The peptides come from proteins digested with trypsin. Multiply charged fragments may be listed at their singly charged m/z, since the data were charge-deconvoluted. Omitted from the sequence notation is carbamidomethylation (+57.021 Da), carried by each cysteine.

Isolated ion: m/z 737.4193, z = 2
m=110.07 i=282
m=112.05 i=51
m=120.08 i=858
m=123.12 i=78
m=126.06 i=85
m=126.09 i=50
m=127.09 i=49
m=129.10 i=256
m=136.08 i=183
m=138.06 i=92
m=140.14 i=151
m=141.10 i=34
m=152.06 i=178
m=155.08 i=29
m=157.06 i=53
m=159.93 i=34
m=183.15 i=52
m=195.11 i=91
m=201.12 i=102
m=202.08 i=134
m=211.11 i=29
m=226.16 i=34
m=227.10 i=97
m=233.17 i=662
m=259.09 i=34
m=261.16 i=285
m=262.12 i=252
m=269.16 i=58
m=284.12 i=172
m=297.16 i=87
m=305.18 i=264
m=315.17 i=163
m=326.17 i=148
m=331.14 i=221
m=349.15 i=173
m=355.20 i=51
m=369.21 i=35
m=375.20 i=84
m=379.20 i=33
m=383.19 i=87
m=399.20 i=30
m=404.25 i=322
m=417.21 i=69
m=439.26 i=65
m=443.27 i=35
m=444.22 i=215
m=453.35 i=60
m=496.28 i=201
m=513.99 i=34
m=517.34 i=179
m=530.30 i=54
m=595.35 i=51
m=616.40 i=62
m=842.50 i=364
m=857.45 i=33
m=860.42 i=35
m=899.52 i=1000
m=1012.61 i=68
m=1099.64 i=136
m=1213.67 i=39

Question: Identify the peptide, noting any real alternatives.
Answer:
* IFNSLGPEVLVSAK [secure]

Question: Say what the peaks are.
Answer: y9 899.52, immonium F 120.08, a2 233.17, y8 842.50, y4 404.25, b2 261.16, y3 305.18, y1-18 129.10, internal-FN 262.12, internal-FNS-18 331.14, b4-18 444.22, y5 517.34, internal-FNS 349.15, internal-GPE 284.12, internal-NSL 315.17, internal-PEV 326.17, y11 1099.64, internal-NS 202.08, y2-17 201.12, internal-PE 227.10, internal-GPEV 383.19, internal-NSL-18 297.16, b3 375.20, y10 1012.61, internal-PEVL 439.26, y6 616.40, internal-SLGP 355.20, internal-GP-28 127.09, y12 1213.67, internal-GP 155.08

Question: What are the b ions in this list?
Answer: b2 and b3.

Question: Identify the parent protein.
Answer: Uncharacterized protein (A0A913XDE6), residues 184 to 197.